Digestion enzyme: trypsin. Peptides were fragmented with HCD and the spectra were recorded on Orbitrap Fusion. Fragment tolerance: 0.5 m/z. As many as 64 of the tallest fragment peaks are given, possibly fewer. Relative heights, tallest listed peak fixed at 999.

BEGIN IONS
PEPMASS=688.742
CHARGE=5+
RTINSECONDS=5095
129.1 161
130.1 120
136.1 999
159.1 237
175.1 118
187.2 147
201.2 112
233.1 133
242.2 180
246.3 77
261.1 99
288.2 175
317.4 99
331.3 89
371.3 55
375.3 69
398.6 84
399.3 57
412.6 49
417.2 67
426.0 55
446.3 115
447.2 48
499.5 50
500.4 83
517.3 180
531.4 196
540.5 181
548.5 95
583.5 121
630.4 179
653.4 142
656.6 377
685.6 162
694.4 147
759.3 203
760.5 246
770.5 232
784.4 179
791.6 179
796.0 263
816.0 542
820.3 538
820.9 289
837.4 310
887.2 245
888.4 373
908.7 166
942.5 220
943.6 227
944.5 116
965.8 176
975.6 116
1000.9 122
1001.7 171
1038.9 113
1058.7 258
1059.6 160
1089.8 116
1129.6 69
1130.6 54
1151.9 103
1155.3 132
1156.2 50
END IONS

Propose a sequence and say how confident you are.
YPIEHGIITNWDDIEKIWHHTFYNELR 99%

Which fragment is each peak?
136.1,imm. Y
159.1,imm. W
175.1,y1
233.1,a2
261.1,b2
288.2,y2
399.3,y3-18
417.2,y3
531.4,y4
540.5,y8^2
694.4,y5
887.2,y13^2
942.5,y7
943.6,y14^2
1058.7,y16^2
1151.9,y17^2

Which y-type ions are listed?
y1, y2, y3, y4, y5, y7, y8, y13, y14, y16 and y17.

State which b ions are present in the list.
b2.

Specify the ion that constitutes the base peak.
The ion imm. Y accounts for m/z 136.1: the immonium ion of tyrosine.

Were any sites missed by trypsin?
The chain stayed uncut after K16, which makes 1.